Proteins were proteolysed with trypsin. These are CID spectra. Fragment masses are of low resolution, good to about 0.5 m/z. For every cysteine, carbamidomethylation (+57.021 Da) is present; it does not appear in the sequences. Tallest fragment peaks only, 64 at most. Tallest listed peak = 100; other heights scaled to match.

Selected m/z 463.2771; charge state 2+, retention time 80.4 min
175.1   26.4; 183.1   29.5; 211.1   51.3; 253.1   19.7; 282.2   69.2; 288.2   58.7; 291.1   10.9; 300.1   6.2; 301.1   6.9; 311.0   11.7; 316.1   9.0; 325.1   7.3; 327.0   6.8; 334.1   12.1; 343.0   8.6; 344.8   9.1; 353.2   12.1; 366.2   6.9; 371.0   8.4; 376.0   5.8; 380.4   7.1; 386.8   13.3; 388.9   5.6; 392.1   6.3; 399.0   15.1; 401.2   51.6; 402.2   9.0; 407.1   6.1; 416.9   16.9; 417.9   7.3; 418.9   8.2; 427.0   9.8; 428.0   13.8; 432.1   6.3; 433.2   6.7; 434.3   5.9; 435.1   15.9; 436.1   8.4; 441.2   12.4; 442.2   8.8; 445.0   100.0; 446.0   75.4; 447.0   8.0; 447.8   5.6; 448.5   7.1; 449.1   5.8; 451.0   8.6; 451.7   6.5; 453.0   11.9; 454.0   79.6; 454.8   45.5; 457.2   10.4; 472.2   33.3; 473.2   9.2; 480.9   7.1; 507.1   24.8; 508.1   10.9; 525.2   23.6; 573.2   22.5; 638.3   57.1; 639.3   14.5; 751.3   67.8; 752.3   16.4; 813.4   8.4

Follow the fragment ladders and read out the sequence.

Precursor record: m/z 463.2771 | charge 2+ | neutral mass 924.540 Da.

Take water plus a proton (19.018) as the start and read the y series from the C-terminus:
y1 175.1: +156.1 = R
y2 288.2: +113.1 = L/I
y3 401.2: +113.0 = L/I
y4 472.2: +71.0 = A
y5 573.2: +101.0 = T
The whole peptide (MH+) lies 352.3 above the last y ion, matching a stretch that the mass alone does not identify

b ions in order from the N-terminus, measured from a proton (1.007):
b 353.2: +352.2 = a stretch that the mass alone does not identify
b 525.2: +172.0 = a gap (could be A + T, or D + G, in either order)
b 638.3: +113.1 = L/I
b 751.3: +113.0 = L/I
From the final b ion to the whole peptide (MH+ minus water): 156.2 = R

Putting the steps together: <gap 352.2>TALLR. This is not a full sequence. Mass does not tell L from I, so L stands for either.

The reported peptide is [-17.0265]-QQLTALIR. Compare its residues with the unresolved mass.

- [-17.0265]-QQL: calculated 352.175, observed 352.2
Whole peptide: calculated 924.539 Da, measured 924.540.

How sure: 99%
Annotation: 751.3 [b7]; 288.2 [y2]; 638.3 [b6]; 401.2 [y3]; 472.2 [y4]; 175.1 [y1]; 507.1 [b5-H2O]; 525.2 [b5]; 573.2 [y5]; 752.3 [b7 isotope]; 639.3 [b6 isotope]; 353.2 [b3]; 508.1 [b5-H2O isotope]; 473.2 [y4 isotope]; 402.2 [y3 isotope]; 325.1 [a3]